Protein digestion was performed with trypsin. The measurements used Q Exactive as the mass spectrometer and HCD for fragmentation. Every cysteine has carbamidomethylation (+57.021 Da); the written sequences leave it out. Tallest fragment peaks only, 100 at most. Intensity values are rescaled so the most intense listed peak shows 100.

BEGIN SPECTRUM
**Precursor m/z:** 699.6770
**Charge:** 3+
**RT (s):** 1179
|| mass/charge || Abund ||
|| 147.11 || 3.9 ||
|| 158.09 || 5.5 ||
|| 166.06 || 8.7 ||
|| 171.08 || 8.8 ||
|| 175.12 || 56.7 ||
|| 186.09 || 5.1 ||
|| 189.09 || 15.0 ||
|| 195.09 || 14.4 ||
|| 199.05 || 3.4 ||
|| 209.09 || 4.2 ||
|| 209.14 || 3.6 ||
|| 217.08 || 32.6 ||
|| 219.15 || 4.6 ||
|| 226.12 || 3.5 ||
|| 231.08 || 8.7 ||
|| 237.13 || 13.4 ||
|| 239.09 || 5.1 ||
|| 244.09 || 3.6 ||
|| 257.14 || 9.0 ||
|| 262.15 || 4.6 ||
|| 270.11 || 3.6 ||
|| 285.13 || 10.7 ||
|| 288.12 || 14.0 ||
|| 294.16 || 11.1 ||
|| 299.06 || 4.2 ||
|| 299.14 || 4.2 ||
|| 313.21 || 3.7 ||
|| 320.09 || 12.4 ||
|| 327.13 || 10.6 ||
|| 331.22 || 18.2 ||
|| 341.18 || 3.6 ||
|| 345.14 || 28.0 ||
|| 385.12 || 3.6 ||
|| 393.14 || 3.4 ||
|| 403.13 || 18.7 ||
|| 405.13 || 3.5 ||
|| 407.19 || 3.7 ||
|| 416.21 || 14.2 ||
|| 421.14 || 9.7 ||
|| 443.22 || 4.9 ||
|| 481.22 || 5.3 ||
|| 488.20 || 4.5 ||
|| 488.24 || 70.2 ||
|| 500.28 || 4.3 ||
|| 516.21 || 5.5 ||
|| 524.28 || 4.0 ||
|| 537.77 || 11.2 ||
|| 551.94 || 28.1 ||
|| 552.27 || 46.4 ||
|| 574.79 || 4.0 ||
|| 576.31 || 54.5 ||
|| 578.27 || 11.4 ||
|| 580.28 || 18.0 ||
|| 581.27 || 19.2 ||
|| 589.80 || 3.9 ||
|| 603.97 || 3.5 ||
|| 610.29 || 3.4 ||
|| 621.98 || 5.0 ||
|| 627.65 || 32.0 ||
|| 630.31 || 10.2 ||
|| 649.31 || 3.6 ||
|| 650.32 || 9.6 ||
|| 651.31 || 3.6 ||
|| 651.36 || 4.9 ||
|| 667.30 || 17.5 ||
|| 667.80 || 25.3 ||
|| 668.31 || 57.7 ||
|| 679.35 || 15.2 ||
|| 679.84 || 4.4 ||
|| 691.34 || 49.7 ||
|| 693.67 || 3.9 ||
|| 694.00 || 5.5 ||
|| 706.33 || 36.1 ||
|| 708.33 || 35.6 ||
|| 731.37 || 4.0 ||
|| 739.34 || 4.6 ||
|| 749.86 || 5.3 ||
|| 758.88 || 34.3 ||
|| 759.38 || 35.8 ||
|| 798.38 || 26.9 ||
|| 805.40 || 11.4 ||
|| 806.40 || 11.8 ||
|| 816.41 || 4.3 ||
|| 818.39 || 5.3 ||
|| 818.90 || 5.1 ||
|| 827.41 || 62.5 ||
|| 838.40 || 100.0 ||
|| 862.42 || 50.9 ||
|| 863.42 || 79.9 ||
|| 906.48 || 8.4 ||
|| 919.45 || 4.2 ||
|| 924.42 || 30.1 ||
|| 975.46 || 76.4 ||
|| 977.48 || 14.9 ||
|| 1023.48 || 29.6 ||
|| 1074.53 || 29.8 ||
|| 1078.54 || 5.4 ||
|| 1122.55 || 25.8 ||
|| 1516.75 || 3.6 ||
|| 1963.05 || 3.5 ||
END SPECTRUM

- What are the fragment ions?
  y1 at 175.12; y5 at 576.31; y6 at 691.34; y7 at 838.40; y8 at 975.46; y8 2+ at 488.24; y9 at 1074.53; y9 2+ at 537.77; y12 2+ at 679.84; y14 at 1516.75; y14 2+ at 758.88; y15 2+ at 827.41; y17 3+ at 603.97; y18 3+ at 627.65; b2 at 217.08; b3 at 288.12; b4 at 345.14; b6 at 581.27; b8 at 739.34; b10 at 924.42; b11 at 1023.48; b12 at 1122.55; b13 2+ at 630.31; y1-NH3 at 158.09; b3-H2O at 270.11; b4-H2O at 327.13; a2 at 189.09; p-H2O 3+ at 693.67; p-NH3 3+ at 694.00; internal GQ at 186.09; internal HG at 195.09; internal VH-CO at 209.14; internal VH at 237.13; internal DAG at 244.09; internal HF-CO at 257.14; internal HF at 285.13; internal GVH at 294.16; y14 2+ isotope at 759.38

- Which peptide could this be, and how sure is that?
  TDAGVHGTGQVVHFDTNSVR 0.99
Apparently also in the isolation window: GDM[Oxidation]TIGVGAGQMSR, 2+, precursor 698.32. Ions: y2 at 262.15; b3 at 320.09; b4 at 421.14; y5 at 578.27; y6 at 649.31; y7 at 706.33; y8 at 805.40; y9 at 862.42